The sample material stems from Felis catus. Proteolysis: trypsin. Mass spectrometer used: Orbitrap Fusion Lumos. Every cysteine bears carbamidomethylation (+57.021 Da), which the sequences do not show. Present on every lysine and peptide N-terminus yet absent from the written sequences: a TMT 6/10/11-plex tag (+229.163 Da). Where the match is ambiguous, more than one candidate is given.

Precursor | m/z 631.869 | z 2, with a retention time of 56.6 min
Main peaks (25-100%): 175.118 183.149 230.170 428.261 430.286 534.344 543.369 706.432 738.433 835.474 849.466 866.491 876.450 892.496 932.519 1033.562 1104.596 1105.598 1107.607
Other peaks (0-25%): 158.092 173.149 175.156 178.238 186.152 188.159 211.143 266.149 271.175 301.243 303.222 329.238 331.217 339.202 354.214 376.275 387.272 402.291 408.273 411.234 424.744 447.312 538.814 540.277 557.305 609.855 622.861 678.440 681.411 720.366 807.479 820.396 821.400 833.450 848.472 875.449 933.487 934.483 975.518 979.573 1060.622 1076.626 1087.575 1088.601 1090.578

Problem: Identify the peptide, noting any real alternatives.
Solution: TVLYEGPVR [0.99]

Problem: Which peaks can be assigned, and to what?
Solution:
158.092: y1-NH3
175.118: y1
230.170: whole tag
303.222: a1
331.217: b1
354.214: y3-NH3
402.291: a2
411.234: y4-NH3
428.261: y4
430.286: b2
540.277: y5-NH3
543.369: b3
557.305: y5
622.861: p-H2O 2+
678.440: a4
706.432: b4
720.366: y6
807.479: a5
833.450: y7
835.474: b5
892.496: b6
932.519: y8

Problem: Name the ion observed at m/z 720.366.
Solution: m/z 720.366, ion y6, the last 6 residues (YEGPVR), charge 1+.